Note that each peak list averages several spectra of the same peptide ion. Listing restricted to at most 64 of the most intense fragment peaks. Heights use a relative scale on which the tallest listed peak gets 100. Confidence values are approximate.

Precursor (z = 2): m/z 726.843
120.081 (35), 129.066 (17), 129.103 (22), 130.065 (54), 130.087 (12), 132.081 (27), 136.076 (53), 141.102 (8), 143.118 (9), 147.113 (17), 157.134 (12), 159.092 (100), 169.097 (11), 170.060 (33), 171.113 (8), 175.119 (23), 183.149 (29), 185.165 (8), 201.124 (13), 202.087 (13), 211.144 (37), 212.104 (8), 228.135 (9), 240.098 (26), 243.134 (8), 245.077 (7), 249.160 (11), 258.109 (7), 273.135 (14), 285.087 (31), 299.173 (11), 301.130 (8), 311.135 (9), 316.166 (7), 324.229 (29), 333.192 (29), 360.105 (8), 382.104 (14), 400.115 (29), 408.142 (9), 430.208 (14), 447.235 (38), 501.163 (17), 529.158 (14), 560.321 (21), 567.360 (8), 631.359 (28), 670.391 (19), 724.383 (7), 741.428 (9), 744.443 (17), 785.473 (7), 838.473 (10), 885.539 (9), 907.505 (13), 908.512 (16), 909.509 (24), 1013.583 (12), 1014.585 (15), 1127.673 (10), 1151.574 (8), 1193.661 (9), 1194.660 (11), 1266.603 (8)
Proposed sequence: WDDEYLAINWK
Conf.: almost certain
Modifications: none | Molecular formula: C69H93N15O20 | Share of listed intensity explained: 36% | Backbone bonds with an ion: 9 of 10 | Order not shown by the fragments: D3-E4
Ion assignments:
ion	m/z
y1	147.113
y2	333.192
y3	447.235
y4	560.321
y5	631.359
y6	744.443
y7	907.505
y9	1151.574
y10	1266.603
y1-H2O	129.103
y1-NH3	130.087
y2-NH3	316.166
y3-NH3	430.208
internal AIN	299.173
internal DDE	360.105
internal DEY	408.142
imm Y	136.076
imm W	159.092

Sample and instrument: Organism: Escherichia coli. Dissociation method: HCD.